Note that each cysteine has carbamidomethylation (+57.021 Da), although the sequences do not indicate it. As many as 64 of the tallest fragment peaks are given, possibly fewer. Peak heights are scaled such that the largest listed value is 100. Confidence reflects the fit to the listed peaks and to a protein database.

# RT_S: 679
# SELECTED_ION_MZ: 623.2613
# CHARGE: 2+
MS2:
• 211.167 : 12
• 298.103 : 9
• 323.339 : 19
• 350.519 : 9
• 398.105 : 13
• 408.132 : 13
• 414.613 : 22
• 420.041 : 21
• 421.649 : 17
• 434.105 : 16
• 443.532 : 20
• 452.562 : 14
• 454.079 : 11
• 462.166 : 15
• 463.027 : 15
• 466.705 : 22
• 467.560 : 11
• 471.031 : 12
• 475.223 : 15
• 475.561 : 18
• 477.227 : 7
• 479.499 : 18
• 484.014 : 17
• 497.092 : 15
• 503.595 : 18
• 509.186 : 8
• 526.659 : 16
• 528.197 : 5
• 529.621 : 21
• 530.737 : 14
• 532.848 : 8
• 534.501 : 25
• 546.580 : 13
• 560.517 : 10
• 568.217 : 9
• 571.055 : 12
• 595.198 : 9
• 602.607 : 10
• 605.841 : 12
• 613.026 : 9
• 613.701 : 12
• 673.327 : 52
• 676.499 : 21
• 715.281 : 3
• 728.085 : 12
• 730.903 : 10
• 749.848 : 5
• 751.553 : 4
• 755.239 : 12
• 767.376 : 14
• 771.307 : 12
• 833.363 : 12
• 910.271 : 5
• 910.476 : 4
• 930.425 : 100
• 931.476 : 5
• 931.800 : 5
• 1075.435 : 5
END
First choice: EGEPCPTPACK (prob. 0.90)
Modifications: only the fixed ones; Formula: C50H80N14O19S2; Precursor error: -6.8 ppm; Protein match: Formamidopyrimidine-DNA glycosylase (mutM, B8GVY4); Residues: 256-266
Fragment assignments:
b3-H2O: 298.103
y6: 673.327
b7: 771.307
y7: 833.363
y8: 930.425

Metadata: The sample is from Caulobacter vibrioides NA1000. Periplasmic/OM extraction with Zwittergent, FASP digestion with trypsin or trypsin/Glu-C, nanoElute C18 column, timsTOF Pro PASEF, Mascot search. Conditions of this sample: strain: NA1000; medium: PYE. The proteins were cleaved with trypsin. The instrument used was timsTOF Pro.